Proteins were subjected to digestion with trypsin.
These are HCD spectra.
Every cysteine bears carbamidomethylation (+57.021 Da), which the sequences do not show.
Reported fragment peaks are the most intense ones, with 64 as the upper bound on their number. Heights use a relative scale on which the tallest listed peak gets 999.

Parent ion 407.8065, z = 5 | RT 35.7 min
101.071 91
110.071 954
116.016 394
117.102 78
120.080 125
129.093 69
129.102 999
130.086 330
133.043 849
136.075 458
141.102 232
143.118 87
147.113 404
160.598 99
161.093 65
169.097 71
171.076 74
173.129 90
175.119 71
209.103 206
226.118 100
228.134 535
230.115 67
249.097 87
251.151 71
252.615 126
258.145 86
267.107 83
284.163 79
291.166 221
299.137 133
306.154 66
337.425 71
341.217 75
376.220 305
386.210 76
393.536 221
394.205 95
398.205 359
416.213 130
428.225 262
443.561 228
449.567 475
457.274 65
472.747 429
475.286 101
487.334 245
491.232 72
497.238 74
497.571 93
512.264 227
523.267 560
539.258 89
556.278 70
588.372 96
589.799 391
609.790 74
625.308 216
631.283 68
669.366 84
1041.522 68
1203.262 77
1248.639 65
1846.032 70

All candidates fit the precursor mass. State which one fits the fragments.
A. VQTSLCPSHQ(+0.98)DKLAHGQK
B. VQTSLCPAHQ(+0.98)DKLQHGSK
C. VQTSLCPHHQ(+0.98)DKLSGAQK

Answer: B
Number of matched b and y ions: 5 for A, 11 for B and 5 for C.

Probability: 0.98
Ion assignments: 129.102 y1-H2O, 110.071 imm. H, 133.043 imm. C(cam), 228.134 b2, 449.567 y12 3+, 147.113 y1, 589.799 y10 2+, 398.205 b4-H2O, 130.086 y1-NH3, 428.225 y4, 393.536 y10 3+, 291.166 y3, 416.213 b4, 101.071 imm. Q, 539.258 y5-NH3, 669.366 y6, 556.278 y5, 1041.522 y9, 306.154 internal-PAH